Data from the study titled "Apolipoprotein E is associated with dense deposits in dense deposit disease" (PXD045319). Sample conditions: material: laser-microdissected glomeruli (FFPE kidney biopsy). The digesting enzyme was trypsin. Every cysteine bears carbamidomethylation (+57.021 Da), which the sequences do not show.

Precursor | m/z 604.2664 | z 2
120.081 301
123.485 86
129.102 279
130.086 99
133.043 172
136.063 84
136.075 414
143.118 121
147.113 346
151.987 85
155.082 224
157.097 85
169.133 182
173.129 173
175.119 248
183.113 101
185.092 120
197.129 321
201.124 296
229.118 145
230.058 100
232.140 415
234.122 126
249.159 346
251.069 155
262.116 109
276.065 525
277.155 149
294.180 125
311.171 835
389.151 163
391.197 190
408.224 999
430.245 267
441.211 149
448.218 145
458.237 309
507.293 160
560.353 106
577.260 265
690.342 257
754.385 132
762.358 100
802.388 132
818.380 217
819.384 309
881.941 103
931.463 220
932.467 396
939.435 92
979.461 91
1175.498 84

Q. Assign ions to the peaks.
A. 133.043 is a1, 175.119 is y1, 232.140 is y2, 276.065 is b2, 389.151 is b3, 448.218 is y4, 577.260 is y5, 690.342 is y6, 819.384 is y7, 932.467 is y8

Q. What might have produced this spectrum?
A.
- CDLELETN(deam)GR 0.99